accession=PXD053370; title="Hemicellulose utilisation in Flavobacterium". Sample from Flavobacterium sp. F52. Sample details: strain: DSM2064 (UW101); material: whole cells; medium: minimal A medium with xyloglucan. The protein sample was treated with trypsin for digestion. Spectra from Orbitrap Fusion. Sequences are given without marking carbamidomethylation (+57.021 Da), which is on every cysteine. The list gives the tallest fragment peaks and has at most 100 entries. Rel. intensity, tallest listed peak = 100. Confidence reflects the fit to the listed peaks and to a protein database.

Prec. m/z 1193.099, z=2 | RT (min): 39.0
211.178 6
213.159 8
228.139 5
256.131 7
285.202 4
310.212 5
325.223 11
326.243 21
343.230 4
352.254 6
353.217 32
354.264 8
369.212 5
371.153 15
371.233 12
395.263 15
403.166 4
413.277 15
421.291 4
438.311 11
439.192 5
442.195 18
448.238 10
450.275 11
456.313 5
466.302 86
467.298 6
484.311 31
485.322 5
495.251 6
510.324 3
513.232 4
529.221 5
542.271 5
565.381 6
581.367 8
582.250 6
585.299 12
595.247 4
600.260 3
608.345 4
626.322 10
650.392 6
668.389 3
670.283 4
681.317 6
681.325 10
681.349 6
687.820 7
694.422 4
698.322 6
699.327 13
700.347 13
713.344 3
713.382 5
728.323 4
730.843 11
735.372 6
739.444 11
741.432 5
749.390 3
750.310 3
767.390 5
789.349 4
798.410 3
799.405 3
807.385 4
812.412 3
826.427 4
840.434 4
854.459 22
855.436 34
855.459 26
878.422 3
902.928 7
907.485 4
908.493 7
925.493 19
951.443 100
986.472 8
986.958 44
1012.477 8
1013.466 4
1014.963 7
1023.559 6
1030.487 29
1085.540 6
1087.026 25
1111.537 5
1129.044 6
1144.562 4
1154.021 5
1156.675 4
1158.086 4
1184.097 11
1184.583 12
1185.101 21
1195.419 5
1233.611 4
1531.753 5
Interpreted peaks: 448.238: y4; 585.299: y5 +H; 798.410: y7 +VN; 855.436: y8 +G; 986.472: y9 +M; 1085.540: y10 +V; 730.843: y13++ +PMF; 1531.753: y14 +A; 902.928: y17++ +SAD; 951.443: y18++ +P; 986.958: y19++ +A; 1030.487: y20++ +S; 1087.026: y21++ +I; 213.159: b2 +VI; 326.243: b3 +I; 413.277: b4 +S; 484.311: b5 +A; 581.367: b6 +P; 668.389: b7 +S; 739.444: b8 +A; 854.459: b9 +D; 925.493: b10 +A; 681.325: y6-H2O; 395.263: b4-H2O; 466.302: b5-H2O; 650.392: b7-H2O; 907.485: b10-H2O; 1111.537: b22-NH3++; 1184.097: parent-H2O++; 1184.583: parent-NH3++; 256.131: internal SAP; 369.212: internal ISAP; 371.153: internal PSAD; 439.192: internal HETA; 442.195: internal PSADA
Match: VIISAPSADAPMFVMGVNHETAK, 0.99
Modifications: none | Formula: C105H169N27O32S2 | Theoretical neutral mass: 2384.1868 Da | Explained intensity: 60% | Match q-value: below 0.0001 | From protein: Glyceraldehyde-3-phosphate dehydrogenase (gapA, A0A1G5HCQ8) | Measured neutral mass: 2384.183 Da | Stretches of unproven order: V1-I2, P11-F13, V17-N18, E20-K23